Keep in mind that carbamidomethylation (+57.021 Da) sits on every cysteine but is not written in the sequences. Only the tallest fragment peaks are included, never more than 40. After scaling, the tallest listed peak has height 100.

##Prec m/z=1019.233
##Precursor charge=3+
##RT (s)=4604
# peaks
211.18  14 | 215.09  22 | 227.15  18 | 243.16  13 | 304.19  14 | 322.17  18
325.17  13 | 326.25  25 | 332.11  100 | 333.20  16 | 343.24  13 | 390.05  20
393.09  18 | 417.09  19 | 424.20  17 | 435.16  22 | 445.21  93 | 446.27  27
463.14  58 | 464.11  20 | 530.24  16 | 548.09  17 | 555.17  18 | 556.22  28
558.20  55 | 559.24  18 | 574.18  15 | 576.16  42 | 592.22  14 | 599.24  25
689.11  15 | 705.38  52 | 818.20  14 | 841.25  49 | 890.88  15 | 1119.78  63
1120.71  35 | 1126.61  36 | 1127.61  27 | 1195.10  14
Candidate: ELPAYMIPAYLIPLVNMPLTLNGKLDR, 0.60 / something else, 0.40
Peak annotations: {"y20++": 1119.78, "b6+": 705.38, "y15++": 841.25, "y10+": 1126.61, "b5-H2O+": 556.22, "y10+ iso1": 1127.61, "a2+": 215.09, "b4-H2O+": 393.09, "b3-H2O+": 322.17, "b5+": 574.18, "b2+": 243.16}

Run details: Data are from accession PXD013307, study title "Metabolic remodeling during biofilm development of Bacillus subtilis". Material from Bacillus subtilis subsp. subtilis NCIB 3610 = ATCC 6051 = DSM 10 was analysed. Recorded for this sample: strain: NCIB 3610; material: pellicle biofilm cells; time: 32 h. The sample was digested using trypsin. Ion dissociation was performed by HCD. Fragment m/z values are accurate only to about 0.5.